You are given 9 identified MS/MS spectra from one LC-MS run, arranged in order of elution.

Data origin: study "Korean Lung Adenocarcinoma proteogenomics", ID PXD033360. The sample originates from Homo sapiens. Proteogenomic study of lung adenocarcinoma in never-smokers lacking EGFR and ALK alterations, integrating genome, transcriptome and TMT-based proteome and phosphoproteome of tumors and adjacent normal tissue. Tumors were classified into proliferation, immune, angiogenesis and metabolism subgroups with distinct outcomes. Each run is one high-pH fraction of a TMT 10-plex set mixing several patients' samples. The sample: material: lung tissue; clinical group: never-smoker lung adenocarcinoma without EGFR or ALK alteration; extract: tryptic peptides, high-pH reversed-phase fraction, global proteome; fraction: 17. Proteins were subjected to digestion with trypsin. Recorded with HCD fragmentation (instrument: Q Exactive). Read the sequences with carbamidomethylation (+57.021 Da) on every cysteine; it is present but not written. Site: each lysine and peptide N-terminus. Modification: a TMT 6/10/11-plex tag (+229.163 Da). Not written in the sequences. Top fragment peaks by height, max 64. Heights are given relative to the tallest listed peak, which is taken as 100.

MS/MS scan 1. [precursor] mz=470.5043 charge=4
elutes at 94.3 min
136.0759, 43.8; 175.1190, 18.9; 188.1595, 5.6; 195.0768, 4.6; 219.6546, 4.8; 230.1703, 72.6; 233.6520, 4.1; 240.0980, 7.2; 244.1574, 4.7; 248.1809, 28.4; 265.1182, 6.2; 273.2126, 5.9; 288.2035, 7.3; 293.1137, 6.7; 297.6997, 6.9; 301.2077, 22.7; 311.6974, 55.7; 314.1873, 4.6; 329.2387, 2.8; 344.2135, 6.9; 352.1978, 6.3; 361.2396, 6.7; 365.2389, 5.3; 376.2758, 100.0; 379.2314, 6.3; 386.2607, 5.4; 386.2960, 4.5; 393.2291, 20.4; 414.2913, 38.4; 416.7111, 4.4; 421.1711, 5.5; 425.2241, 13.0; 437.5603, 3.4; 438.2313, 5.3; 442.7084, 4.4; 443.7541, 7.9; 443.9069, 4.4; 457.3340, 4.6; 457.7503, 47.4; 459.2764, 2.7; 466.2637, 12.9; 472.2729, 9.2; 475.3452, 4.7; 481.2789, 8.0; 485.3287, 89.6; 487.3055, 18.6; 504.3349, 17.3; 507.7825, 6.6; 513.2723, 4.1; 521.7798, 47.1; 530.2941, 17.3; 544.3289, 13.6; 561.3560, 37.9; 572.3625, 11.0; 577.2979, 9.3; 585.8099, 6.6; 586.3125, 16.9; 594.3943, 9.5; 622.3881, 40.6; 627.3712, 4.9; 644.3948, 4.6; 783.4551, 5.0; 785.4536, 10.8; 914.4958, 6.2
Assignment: AIAHYEQQM[+15.9949]GQK at M+1
Assignment confidence: near certain, 99%
Peaks accounted for:
- imm. Y, 136.0759
- cleaved tag, 230.1703
- y2-NH3^2+, 244.1574
- internal-YE-CO, 265.1182
- a1, 273.2126
- internal-YE, 293.1137
- b1, 301.2077
- b4^2+, 311.6974
- y1, 376.2758
- a2, 386.2960
- b5^2+, 393.2291
- b2, 414.2913
- internal-YEQ, 421.1711
- a3, 457.3340
- b6^2+, 457.7503
- b3, 485.3287
- y2-NH3, 487.3055
- y2, 504.3349
- b7^2+, 521.7798
- y3-NH3, 544.3289
- y3, 561.3560
- b8-NH3^2+, 577.2979
- b8^2+, 585.8099
- b8^2+ isotope, 586.3125
- a4, 594.3943
- b4, 622.3881
- y4-CH4SO, 644.3948
- b5, 785.4536
- b6, 914.4958

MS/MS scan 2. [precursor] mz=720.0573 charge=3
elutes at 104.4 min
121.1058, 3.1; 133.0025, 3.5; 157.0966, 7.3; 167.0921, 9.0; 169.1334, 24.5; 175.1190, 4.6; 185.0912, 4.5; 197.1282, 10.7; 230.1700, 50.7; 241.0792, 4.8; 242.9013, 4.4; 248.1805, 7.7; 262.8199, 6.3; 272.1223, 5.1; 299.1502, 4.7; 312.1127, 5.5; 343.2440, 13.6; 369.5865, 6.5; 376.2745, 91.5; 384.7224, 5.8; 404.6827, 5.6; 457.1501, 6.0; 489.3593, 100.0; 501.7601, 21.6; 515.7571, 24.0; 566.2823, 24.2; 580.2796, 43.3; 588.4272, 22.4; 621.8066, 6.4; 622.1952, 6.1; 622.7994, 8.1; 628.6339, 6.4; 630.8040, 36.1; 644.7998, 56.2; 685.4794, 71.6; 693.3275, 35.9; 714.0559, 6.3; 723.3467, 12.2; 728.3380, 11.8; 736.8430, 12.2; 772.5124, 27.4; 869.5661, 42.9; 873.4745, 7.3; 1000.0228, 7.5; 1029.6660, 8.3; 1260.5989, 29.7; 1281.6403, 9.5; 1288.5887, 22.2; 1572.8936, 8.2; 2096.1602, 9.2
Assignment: DRQQGSEEEPSPVLK at M+1
Assignment confidence: near certain, 99%
Peaks accounted for:
- internal-PS-CO, 157.0966
- internal-PV-CO, 169.1334
- internal-PS, 185.0912
- internal-PV, 197.1282
- cleaved tag, 230.1700
- y4^2+, 343.2440
- y1, 376.2745
- y2, 489.3593
- b7^2+, 515.7571
- b8^2+, 580.2796
- y3, 588.4272
- b9^2+, 644.7998
- y4, 685.4794
- b10^2+, 693.3275
- b11^2+, 736.8430
- y5, 772.5124
- y6, 869.5661
- a9, 1260.5989
- b9, 1288.5887

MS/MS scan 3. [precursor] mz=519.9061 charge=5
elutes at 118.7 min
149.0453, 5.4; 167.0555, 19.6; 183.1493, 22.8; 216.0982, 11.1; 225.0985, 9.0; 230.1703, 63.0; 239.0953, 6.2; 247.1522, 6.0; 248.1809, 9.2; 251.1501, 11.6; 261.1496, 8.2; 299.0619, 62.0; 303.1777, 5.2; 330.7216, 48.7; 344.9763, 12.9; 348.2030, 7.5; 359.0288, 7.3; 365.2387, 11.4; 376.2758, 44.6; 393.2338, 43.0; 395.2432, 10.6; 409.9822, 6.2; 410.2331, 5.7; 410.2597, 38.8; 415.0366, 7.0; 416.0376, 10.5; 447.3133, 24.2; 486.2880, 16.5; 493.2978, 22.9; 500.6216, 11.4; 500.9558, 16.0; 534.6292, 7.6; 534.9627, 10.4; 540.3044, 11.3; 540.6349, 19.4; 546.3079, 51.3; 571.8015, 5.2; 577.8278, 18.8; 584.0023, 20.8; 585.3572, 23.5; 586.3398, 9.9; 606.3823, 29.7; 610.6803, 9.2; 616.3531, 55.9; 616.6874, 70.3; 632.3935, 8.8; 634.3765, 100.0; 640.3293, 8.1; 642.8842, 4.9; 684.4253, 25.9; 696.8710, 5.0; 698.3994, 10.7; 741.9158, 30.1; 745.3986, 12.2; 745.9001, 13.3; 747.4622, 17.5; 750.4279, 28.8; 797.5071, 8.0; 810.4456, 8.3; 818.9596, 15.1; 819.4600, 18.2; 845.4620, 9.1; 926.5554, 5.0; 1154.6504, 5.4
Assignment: YQILPLHSQIPREEQRK at M+2
Assignment confidence: near certain, 99%
Peaks accounted for:
- internal-SQ, 216.0982
- internal-HS, 225.0985
- cleaved tag, 230.1703
- internal-LH, 251.1501
- y3^2+, 330.7216
- internal-PLH, 348.2030
- a1, 365.2387
- y1, 376.2758
- b1, 393.2338
- y4^2+, 395.2432
- a2, 493.2978
- y10^3+, 500.6216
- y10^3+ isotope, 500.9558
- y11^3+, 546.3079
- y7-NH3^2+, 577.8278
- y12^3+, 584.0023
- y7^2+, 586.3398
- a3, 606.3823
- y13^3+, 616.3531
- y13^3+ isotope, 616.6874
- b3, 634.3765
- y8^2+, 642.8842
- y9-NH3^2+, 698.3994
- y10-NH3^2+, 741.9158
- b4, 747.4622
- y10^2+, 750.4279
- y11-NH3^2+, 810.4456
- y11^2+, 818.9596
- y11^2+ isotope, 819.4600
- y7-NH3, 1154.6504

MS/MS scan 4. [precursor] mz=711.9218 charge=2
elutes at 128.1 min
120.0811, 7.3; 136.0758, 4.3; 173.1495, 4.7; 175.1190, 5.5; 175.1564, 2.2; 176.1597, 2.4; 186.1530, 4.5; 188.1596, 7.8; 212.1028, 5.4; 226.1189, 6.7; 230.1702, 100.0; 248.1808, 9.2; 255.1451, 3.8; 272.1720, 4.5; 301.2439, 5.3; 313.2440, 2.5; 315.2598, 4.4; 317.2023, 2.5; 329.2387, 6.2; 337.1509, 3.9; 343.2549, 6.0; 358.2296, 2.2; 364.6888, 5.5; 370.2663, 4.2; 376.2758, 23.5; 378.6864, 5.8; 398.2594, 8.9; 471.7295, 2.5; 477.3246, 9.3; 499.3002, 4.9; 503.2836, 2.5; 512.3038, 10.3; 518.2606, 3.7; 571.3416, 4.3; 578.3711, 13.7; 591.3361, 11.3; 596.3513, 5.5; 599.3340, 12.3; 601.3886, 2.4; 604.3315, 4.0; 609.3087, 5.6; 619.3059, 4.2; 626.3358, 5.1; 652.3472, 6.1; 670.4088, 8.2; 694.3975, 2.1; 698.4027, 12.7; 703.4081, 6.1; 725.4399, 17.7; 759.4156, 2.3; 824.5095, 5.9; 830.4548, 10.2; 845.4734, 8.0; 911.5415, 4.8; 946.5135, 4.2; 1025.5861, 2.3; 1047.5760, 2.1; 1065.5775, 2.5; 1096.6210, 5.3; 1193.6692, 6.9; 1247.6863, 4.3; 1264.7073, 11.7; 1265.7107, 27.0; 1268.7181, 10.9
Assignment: PANSVFTTK
Assignment confidence: near certain, 99%
Peaks accounted for:
- imm. F, 120.0811
- cleaved tag, 230.1702
- a2, 370.2663
- y1, 376.2758
- b2, 398.2594
- y2, 477.3246
- b3, 512.3038
- a4, 571.3416
- y3, 578.3711
- b4, 599.3340
- a5, 670.4088
- b5, 698.4027
- prec-NH3^2+, 703.4081
- y4, 725.4399
- y5, 824.5095
- b6, 845.4734
- y6, 911.5415
- b7, 946.5135
- y7, 1025.5861
- b8, 1047.5760
- y8, 1096.6210

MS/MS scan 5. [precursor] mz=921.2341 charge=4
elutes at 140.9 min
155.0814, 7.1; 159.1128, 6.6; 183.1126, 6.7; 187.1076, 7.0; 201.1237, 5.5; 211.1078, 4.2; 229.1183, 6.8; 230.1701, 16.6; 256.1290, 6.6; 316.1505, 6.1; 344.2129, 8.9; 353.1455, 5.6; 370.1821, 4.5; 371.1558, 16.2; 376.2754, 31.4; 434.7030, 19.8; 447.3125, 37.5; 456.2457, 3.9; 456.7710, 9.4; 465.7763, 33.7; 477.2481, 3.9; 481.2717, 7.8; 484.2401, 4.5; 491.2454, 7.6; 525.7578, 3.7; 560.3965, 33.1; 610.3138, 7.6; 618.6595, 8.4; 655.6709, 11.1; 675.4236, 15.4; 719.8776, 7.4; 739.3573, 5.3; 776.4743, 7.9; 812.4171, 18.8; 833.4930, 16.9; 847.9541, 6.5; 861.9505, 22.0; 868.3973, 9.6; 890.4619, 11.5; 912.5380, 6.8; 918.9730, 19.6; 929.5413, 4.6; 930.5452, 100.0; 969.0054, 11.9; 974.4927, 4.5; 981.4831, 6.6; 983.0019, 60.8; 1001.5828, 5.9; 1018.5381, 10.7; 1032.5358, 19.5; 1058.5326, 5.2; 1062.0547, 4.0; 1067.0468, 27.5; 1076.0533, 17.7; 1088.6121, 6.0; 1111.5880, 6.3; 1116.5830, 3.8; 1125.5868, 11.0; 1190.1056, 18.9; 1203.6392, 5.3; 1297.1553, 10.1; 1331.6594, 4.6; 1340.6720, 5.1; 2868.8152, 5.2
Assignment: NHEEEISTLRGQVGGQVSVEVDSAPGTDLAK at M+1
Assignment confidence: near certain, 99%
Peaks accounted for:
- internal-PG, 155.0814
- internal-VS-CO, 159.1128
- internal-IS-H2O, 183.1126
- internal-VS, 187.1076
- internal-IS, 201.1237
- internal-VE-H2O, 211.1078
- internal-VE, 229.1183
- cleaved tag, 230.1701
- internal-SAP, 256.1290
- internal-SVE, 316.1505
- b1, 344.2129
- b4^2+, 370.1821
- internal-DSAP, 371.1558
- y1, 376.2754
- b5^2+, 434.7030
- y2, 447.3125
- y7-H2O^2+, 456.7710
- y7^2+, 465.7763
- b2, 481.2717
- internal-PGTDL, 484.2401
- b6^2+, 491.2454
- b7-H2O^2+, 525.7578
- y3, 560.3965
- b3, 610.3138
- b16^3+, 655.6709
- y4, 675.4236
- b10^2+, 719.8776
- b4, 739.3573
- y5, 776.4743
- b12^2+, 812.4171
- y6, 833.4930
- b13^2+, 861.9505
- b5, 868.3973
- b14^2+, 890.4619
- y7-H2O, 912.5380
- b15^2+, 918.9730
- y7, 930.5452
- b16-NH3^2+, 974.4927
- b6, 981.4831
- b16^2+, 983.0019
- y8, 1001.5828
- b17^2+, 1032.5358
- b18-H2O^2+, 1067.0468
- b18^2+, 1076.0533
- y9, 1088.6121
- b19-H2O^2+, 1116.5830
- b19^2+, 1125.5868
- b20^2+, 1190.1056
- y10, 1203.6392
- b22^2+, 1297.1553
- b23-H2O^2+, 1331.6594
- b23^2+, 1340.6720

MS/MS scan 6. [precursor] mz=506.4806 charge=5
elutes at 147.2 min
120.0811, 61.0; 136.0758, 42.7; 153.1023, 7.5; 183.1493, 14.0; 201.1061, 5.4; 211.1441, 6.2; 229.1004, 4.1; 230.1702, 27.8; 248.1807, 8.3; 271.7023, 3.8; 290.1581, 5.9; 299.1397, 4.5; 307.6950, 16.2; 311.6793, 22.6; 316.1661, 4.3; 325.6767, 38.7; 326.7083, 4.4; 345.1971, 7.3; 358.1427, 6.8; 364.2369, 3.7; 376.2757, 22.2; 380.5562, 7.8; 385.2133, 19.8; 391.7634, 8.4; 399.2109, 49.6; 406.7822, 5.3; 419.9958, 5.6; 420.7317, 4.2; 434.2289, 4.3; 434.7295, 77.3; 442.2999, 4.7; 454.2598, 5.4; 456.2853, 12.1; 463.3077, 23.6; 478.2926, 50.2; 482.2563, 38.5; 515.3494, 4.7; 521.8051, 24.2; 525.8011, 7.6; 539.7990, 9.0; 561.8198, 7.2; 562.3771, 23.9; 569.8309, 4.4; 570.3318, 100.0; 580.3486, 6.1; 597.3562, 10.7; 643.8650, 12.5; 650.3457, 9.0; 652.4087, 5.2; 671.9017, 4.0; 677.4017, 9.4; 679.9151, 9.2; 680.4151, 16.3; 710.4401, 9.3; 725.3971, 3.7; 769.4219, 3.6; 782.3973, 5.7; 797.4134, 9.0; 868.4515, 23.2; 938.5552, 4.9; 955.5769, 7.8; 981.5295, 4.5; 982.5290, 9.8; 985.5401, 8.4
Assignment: DHPAFAPLYFPMELHRK at M+1
Assignment confidence: near certain, 99%
Peaks accounted for:
- imm. F, 120.0811
- imm. Y, 136.0758
- internal-PL-CO, 183.1493
- internal-PM-CO, 201.1061
- internal-PL, 211.1441
- internal-PM, 229.1004
- cleaved tag, 230.1702
- b3^2+, 290.1581
- internal-PAF, 316.1661
- b4^2+, 325.6767
- y3-NH3^2+, 326.7083
- b1, 345.1971
- internal-PME, 358.1427
- y1, 376.2757
- y7^3+, 380.5562
- y4^2+, 391.7634
- b5^2+, 399.2109
- b6^2+, 434.7295
- a2, 454.2598
- y5^2+, 456.2853
- b2, 482.2563
- y2-NH3, 515.3494
- y6^2+, 521.8051
- b8^2+, 539.7990
- y7-NH3^2+, 561.8198
- y7^2+, 570.3318
- y8^2+, 643.8650
- b4, 650.3457
- y3-NH3, 652.4087
- y9^2+, 725.3971
- a5, 769.4219
- b5, 797.4134
- b6, 868.4515

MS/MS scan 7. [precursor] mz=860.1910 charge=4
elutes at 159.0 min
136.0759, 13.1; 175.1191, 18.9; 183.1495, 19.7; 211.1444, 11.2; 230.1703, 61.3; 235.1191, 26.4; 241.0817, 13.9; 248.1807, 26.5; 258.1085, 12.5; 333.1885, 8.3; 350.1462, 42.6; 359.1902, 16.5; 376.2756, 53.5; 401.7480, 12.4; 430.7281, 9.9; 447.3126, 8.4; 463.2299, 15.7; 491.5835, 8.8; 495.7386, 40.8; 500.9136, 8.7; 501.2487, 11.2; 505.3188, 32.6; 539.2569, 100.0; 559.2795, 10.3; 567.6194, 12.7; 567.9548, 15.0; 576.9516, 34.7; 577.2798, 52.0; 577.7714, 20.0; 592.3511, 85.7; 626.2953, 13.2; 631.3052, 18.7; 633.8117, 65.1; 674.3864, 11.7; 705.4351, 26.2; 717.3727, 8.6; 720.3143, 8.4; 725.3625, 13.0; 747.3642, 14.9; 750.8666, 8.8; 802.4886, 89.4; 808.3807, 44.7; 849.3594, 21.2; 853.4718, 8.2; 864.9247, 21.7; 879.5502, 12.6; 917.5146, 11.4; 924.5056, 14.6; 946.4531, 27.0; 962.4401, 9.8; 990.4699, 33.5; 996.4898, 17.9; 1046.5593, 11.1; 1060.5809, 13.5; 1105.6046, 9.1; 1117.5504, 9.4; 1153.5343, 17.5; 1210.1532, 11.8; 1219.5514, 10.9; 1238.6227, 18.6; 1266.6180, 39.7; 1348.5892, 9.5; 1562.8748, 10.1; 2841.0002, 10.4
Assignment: TRDDSADYIPHDIYVIGTQEDPLSEK at M+2
Assignment confidence: near certain, 98%
Peaks accounted for:
- imm. Y, 136.0759
- internal-IP-CO, 183.1495
- internal-IP, 211.1444
- cleaved tag, 230.1703
- internal-PH, 235.1191
- internal-QE, 258.1085
- internal-PHD, 350.1462
- b4^2+, 359.1902
- y1, 376.2756
- y5^2+, 401.7480
- internal-IPHD, 463.2299
- b7^2+, 495.7386
- b11^3+, 500.9136
- b11^3+ isotope, 501.2487
- y2, 505.3188
- b12^3+, 539.2569
- b13^3+, 576.9516
- y3, 592.3511
- internal-PHDIY, 626.2953
- b14^3+, 631.3052
- b9^2+, 633.8117
- y4, 705.4351
- b4, 717.3727
- internal-PHDIYV, 725.3625
- b11^2+, 750.8666
- y5, 802.4886
- b12^2+, 808.3807
- b13^2+, 864.9247
- y6, 917.5146
- b14^2+, 946.4531
- b7, 990.4699
- y7, 1046.5593
- b8, 1153.5343
- a9, 1238.6227
- b9, 1266.6180

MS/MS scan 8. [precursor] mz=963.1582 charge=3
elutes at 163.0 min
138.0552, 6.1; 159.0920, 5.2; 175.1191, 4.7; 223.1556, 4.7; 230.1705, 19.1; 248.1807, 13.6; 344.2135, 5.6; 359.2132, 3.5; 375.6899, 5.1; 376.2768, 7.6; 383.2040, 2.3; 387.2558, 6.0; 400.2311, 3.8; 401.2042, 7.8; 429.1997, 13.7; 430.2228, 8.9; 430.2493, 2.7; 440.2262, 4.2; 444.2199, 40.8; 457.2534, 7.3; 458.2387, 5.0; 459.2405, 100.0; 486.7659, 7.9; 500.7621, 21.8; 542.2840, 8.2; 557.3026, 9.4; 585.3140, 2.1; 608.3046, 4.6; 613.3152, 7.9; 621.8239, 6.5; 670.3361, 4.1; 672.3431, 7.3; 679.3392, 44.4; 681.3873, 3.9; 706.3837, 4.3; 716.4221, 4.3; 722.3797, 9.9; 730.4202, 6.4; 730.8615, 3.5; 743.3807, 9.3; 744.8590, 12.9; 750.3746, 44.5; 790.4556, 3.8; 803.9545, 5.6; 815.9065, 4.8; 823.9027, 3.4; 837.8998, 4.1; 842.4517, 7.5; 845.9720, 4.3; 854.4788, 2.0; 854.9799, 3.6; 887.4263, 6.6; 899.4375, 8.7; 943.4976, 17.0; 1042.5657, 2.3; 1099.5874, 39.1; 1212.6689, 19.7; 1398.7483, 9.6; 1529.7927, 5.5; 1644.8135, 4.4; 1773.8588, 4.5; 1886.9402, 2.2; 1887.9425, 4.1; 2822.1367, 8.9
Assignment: NDPGHHIIEDMWLGVTVASQGPAGR at M+1
Assignment confidence: near certain, 99%
Peaks accounted for:
- imm. W, 159.0920
- y1, 175.1191
- cleaved tag, 230.1705
- b1, 344.2135
- b5^2+, 375.6899
- y4-NH3, 383.2040
- y4, 400.2311
- internal-PGHH, 429.1997
- y5-NH3, 440.2262
- b6^2+, 444.2199
- y5, 457.2534
- b2, 459.2405
- b7^2+, 500.7621
- internal-PGHHI, 542.2840
- b8^2+, 557.3026
- y6, 585.3140
- b4, 613.3152
- b9^2+, 621.8239
- b10-H2O^2+, 670.3361
- y7, 672.3431
- b10^2+, 679.3392
- a5, 722.3797
- y8, 743.3807
- b11^2+, 744.8590
- b5, 750.3746
- b12^2+, 837.8998
- y9, 842.4517
- b6, 887.4263
- y10, 943.4976
- y11, 1042.5657
- y12, 1099.5874
- y13, 1212.6689
- y14, 1398.7483
- y15, 1529.7927
- y16, 1644.8135
- y17, 1773.8588
- y18, 1886.9402
- y18 isotope, 1887.9425

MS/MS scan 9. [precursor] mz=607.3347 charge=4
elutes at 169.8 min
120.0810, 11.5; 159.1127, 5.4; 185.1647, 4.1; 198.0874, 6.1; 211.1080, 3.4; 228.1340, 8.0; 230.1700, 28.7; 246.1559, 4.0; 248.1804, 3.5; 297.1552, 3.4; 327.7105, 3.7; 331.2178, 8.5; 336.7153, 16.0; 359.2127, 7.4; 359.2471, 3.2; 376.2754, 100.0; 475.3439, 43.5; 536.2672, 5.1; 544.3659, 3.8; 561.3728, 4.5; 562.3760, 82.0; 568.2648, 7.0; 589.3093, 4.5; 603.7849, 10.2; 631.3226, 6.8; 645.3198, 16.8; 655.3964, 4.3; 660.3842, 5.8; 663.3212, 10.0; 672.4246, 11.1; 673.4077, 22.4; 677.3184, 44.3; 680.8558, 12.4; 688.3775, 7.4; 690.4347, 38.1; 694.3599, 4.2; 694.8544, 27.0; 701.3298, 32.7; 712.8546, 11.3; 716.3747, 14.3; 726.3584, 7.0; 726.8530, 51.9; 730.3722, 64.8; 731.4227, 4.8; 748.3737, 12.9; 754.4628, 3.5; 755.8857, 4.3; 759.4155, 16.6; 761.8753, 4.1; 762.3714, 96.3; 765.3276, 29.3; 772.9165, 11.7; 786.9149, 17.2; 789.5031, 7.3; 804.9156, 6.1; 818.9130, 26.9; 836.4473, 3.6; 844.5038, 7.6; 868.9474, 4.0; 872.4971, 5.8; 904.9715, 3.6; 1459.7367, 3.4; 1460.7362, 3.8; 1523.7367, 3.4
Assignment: EM[+15.9949]SGDVRDAFVAIVQSVK at M+1
Assignment confidence: near certain, 99%
Peaks accounted for:
- imm. F, 120.0810
- internal-VQ, 228.1340
- cleaved tag, 230.1700
- a1, 331.2178
- y4-H2O^2+, 336.7153
- b1, 359.2127
- y1-NH3, 359.2471
- y1, 376.2754
- y2, 475.3439
- y3-H2O, 544.3659
- y3, 562.3760
- b8^2+, 568.2648
- b9^2+, 603.7849
- y4-H2O, 672.4246
- y4-NH3, 673.4077
- b10^2+, 677.3184
- y4, 690.4347
- b5-CH4SO, 701.3298
- b11^2+, 726.8530
- b12^2+, 762.3714
- b5, 765.3276
- y5, 789.5031
- b13^2+, 818.9130
- b12-CH4SO, 1459.7367
- b12-CH4SO isotope, 1460.7362
- b12, 1523.7367